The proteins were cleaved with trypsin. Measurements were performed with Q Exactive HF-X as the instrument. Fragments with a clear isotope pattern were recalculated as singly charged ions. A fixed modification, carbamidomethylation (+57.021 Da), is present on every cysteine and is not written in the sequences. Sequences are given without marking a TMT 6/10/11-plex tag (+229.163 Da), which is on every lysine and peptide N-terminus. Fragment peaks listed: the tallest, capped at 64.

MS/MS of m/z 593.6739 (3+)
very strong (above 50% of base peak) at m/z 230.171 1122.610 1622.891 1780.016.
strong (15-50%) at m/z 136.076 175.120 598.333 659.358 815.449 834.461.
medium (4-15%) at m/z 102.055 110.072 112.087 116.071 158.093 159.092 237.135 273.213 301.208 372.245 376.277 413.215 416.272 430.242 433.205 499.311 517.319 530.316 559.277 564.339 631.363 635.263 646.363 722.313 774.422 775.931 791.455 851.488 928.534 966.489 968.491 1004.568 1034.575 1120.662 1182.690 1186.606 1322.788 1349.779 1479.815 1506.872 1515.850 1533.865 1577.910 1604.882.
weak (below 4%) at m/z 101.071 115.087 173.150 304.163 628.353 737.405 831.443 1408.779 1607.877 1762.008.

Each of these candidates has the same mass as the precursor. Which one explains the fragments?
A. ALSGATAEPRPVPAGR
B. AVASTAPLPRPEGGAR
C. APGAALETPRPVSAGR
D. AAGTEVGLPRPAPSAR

Which one? D, AAGTEVGLPRPAPSAR. For the b and y ions, the match counts are 3 for A, 4 for B, 3 for C and 13 for D.

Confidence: very high
Ions assigned: 175.12 -> y1 +R, 430.24 -> y4 +PSA, 598.33 -> y6 +PA, 851.49 -> y8 +PR, 1120.66 -> y11 +VGL, 301.21 -> b1 +A, 372.25 -> b2 +A, 530.32 -> b4 +GT, 659.36 -> b5 +E, 815.45 -> b7 +VG, 928.53 -> b8 +L, 1349.78 -> b12, 1533.87 -> b14 +PS, 158.09 -> y1-NH3, 413.22 -> y4-NH3, 737.41 -> y7-NH3, 834.46 -> y8-NH3, 1004.57 -> y10-NH3, 631.36 -> b11-NH3 2+, 1515.85 -> b14-H2O, 273.21 -> a1, 102.06 -> imm. E, 112.09 -> imm. R-NH3, 230.17 -> whole tag